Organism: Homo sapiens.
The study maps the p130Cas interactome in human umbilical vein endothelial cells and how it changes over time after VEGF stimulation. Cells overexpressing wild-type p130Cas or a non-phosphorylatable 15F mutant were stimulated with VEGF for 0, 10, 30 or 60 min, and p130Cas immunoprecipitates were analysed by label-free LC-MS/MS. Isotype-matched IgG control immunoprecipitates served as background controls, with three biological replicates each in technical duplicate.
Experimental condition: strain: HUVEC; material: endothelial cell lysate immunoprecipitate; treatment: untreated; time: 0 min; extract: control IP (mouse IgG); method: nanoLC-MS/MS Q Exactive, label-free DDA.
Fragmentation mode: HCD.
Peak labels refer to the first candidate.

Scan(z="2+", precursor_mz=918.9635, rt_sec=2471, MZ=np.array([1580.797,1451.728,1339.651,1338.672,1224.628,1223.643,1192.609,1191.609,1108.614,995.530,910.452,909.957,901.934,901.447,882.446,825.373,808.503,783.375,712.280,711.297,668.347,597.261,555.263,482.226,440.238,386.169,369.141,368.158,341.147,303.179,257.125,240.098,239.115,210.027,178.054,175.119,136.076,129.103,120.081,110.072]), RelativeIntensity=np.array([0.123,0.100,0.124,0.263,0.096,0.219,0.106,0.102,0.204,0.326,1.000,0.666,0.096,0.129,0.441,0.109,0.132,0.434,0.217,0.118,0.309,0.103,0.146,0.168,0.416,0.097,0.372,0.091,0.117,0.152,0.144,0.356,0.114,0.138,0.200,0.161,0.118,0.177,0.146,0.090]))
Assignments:
  910.452 parent-17(2+)
  909.957 parent-18(2+)
  882.446 y(7)
  783.375 y(6)
  440.238 y(3)
  369.141 b(3)-17
  240.098 b(2)-17
  995.530 y(8)
  668.347 y(5)
  1338.672 y(11)
  1223.643 y(10)
  712.280 b(6)-17
  1108.614 y(9)
  482.226 b(4)-17
  175.119 y(1)
  303.179 y(2)
  555.263 y(4)
  257.125 b(2)
  1580.797 y(13)
  711.297 b(6)-18
  239.115 b(2)-18
  825.373 b(7)-17
  386.169 b(3)
  368.158 b(3)-18
  110.072 imm. H
Suggested sequence: QQELDDLLVDLDHQR 0.99
Elemental formula: C77H125N23O29; Calculated monoisotopic mass: 1835.9014 Da; Mass error: +6.0 ppm; Bonds covered: 13 of 14; From protein: Myosin-9 (MYH9, P35579); Protein positions: 1419-1433; Measured neutral mass: 1835.912 Da